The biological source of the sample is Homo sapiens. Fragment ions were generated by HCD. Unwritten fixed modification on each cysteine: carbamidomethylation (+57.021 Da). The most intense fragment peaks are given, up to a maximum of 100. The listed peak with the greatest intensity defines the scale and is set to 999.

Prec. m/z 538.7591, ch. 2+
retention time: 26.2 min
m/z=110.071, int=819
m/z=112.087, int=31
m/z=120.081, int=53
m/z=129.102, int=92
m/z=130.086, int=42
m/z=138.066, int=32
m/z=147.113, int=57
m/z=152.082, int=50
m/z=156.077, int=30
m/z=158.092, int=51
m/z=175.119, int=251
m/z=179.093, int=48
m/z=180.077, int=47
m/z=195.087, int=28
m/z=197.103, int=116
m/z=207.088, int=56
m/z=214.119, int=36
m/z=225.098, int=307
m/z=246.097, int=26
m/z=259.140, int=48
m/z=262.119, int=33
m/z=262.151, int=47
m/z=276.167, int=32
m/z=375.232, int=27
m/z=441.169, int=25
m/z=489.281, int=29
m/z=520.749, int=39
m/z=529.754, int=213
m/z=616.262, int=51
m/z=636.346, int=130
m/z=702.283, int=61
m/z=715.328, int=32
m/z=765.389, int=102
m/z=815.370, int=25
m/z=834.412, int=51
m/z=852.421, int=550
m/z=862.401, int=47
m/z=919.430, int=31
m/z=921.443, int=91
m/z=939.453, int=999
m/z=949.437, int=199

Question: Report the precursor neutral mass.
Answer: Evaluating 2 × (m/z − 1.00728) gives 1075.504 Da.

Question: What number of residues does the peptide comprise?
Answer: It has 9 residues.

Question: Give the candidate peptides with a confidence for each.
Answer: HSSEFNVTR [secure]

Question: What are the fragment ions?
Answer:
939.45  y8
110.07  immonium H
852.42  y7
225.10  b2
175.12  y1
529.75  parent-18(2+)
636.35  y5
197.10  a2
765.39  y6
921.44  y8-18
702.28  b6
207.09  b2-18
120.08  immonium F
158.09  y1-17
834.41  y7-18
259.14  y2-17
214.12  int(NV)
262.12  int(FN)
276.17  y2
112.09  immonium R-17
489.28  y4
375.23  y3
441.17  b4

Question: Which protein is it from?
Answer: Lon protease homolog, mitochondrial (LONP1, P36776), residues 451 to 459.

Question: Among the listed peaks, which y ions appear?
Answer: y1, y2, y3, y4, y5, y6, y7 and y8.